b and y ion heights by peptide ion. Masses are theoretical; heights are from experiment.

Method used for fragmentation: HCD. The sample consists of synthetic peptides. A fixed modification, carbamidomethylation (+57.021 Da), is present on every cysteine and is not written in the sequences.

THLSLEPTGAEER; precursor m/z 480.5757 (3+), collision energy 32
175.119	56	y1
239.114	74	b2
304.162	29	y2
352.198	45	b3
380.185	80	y7 2+
433.204	23	y3
439.230	36	b4
440.232	13	b8 2+
504.241	28	y4
552.314	34	b5
561.263	100	y5
662.310	62	y6
681.357	69	b6
759.363	44	y7

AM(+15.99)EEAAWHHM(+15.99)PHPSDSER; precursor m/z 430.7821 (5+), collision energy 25
175.119	16	y1
219.080	19	b2
304.162	14	y2
345.656	71	y6 2+
348.122	20	b3
391.194	24	y3
449.195	54	y11 3+
462.712	12	y8 2+
477.165	43	b4
506.221	16	y4
511.221	99	y12 3+
534.900	100	y13 3+
548.202	19	b5
558.579	27	y14 3+
593.253	22	y5
604.759	29	y10 2+
673.289	18	y11 2+
690.305	26	y6
924.417	7	y8

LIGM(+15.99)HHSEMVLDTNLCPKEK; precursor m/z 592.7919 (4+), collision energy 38
147.113	32	y1
227.175	12	b2
251.155	4	y4 2+
276.155	19	y2
404.250	13	y3
461.216	7	b8 2+
501.303	100	y4
526.736	32	b9 2+
576.270	17	b10 2+
632.812	5	b11 2+
661.334	36	y5
690.326	6	b12 2+
741.352	5	b19 3+
774.418	25	y6
888.461	13	y7
921.425	7	b8
989.508	16	y8
1104.535	23	y9
1151.534	5	b10
1217.620	11	y10

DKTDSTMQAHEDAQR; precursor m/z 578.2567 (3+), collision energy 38
175.119	36	y1
244.129	41	b2
303.178	7	y2
345.177	15	b3
374.215	81	y3
378.175	48	y6 2+
413.694	11	y7 2+
454.195	1	b8 2+
460.204	16	b4
477.723	8	y8 2+
489.242	48	y4
543.243	27	y9 2+
547.236	2	b5
558.243	1	b10 2+
593.767	15	y10 2+
618.284	85	y5
622.764	1	b11 2+
637.283	29	y11 2+
648.284	5	b6
680.278	1	b12 2+
694.797	22	y12 2+
745.320	25	y13 2+
755.343	100	y6
779.324	3	b7
809.368	5	y14 2+
826.380	89	y7
907.383	2	b8
954.439	42	y8
978.420	1	b9
1085.479	22	y9
1186.527	6	y10
1273.559	5	y11
1388.586	1	y12

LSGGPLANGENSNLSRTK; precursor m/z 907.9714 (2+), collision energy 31
201.123	4	b2
248.160	8	y2
315.166	11	b4
404.262	9	y3
412.219	24	b5
491.294	30	y4
525.303	12	b6
596.340	18	b7
604.378	11	y5
645.823	9	y12 2+
710.383	4	b8
718.421	12	y6
750.892	51	y14 2+
767.405	3	b9
779.403	26	y15 2+
805.453	15	y7
807.913	48	y16 2+
851.429	35	y17 2+
919.496	29	y8
1048.538	9	y9
1105.560	50	y10
1219.603	100	y11
1290.640	47	y12
1403.724	3	y13
1500.776	3	y14

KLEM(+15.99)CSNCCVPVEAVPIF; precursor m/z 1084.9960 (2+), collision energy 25
279.170	2	y2
376.223	100	y3
475.292	7	y4
649.753	3	b10 2+
698.280	2	b11 2+
747.814	4	b12 2+
765.327	1	b6
812.335	12	b13 2+
847.854	35	b14 2+
871.492	8	y8
879.370	1	b7
897.388	20	b15 2+
945.914	3	b16 2+
1002.456	1	b17 2+
1039.401	1	b8
1199.431	2	b9
1298.500	35	b10
1494.621	4	b12
1623.663	2	b13
1694.700	2	b14
1793.769	18	b15

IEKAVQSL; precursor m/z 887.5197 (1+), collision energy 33
132.102	4	y1
219.134	2	y2
243.134	18	b2
347.193	9	y3
371.229	29	b3
442.266	100	b4
446.261	4	y4
541.334	67	b5
645.393	34	y6
669.393	31	b6
756.425	15	b7
774.436	10	y7

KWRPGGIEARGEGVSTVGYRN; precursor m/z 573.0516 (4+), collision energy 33
133.061	6	y1
158.094	1	b2 2+
226.616	1	y3 2+
236.145	1	b3 2+
255.127	1	y4 2+
289.162	3	y2
304.661	8	y5 2+
313.182	1	b5 2+
315.182	1	b2
341.693	1	b6 2+
355.185	1	y6 2+
384.553	1	b10 3+
398.235	2	b7 2+
398.701	1	y7 2+
446.574	1	b12 3+
448.235	1	y8 2+
452.225	9	y3
462.756	1	b8 2+
465.581	4	b13 3+
471.283	2	b3
498.275	1	b9 2+
498.604	6	b14 3+
509.247	100	y4
527.615	7	b15 3+
561.297	3	b16 3+
576.325	1	b10 2+
594.320	1	b17 3+
604.836	1	b11 2+
606.975	1	y18 3+
608.315	31	y5
613.327	1	b18 3+
659.008	8	y19 3+
669.357	4	b12 2+
683.347	17	y13 2+
697.868	15	b13 2+
709.363	14	y6
721.035	67	y20 3+
747.402	15	b14 2+
790.918	7	b15 2+
796.395	8	y7
804.410	1	y15 2+
841.442	9	b16 2+
909.958	4	y18 2+
919.487	1	b18 2+
924.505	1	b8
952.485	1	y9

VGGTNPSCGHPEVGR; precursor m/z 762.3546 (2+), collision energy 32
157.097	7	b2
175.119	6	y1
214.119	6	b3
232.140	13	y2
315.166	5	b4
331.209	13	y3
429.209	6	b5
456.211	4	y8 2+
460.251	5	y4
499.727	6	y9 2+
548.254	49	y10 2+
557.304	88	y5
605.275	10	y11 2+
684.310	8	y13 2+
694.363	10	y6
712.820	10	y14 2+
751.385	24	y7
911.415	21	y8
967.405	13	b10
998.447	20	y9
1095.500	100	y10
1193.500	3	b12
1209.543	14	y11
1292.569	5	b13

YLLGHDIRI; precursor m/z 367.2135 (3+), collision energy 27
132.102	3	y1
277.155	4	b2
288.203	17	y2
327.190	69	y5 2+
355.701	100	y6 2+
401.287	42	y3
412.243	71	y7 2+
468.785	16	y8 2+
516.314	36	y4
653.373	12	y5
710.394	61	y6
823.478	9	y7

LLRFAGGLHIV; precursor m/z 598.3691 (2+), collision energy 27
118.086	1	y1
227.175	1	b2
231.170	4	y2
368.229	5	y3
383.277	1	b3
481.313	1	y4
483.288	100	b9 2+
539.830	40	b10 2+
601.382	1	b5
715.425	1	b7
813.462	1	y8
828.509	21	b8
965.568	7	b9

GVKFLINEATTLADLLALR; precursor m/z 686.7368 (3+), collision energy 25
175.119	11	y1
288.203	13	y2
359.240	24	y3
451.261	8	b8 2+
472.324	25	y4
486.779	19	b9 2+
493.306	7	y9 2+
537.303	11	b10 2+
585.408	17	y5
587.827	5	b11 2+
700.435	56	y6
737.401	24	b14 2+
771.472	100	y7
772.472	44	b7
884.556	34	y8
901.514	13	b8
972.551	19	b9
985.604	19	y9
1073.599	10	b10
1086.652	16	y10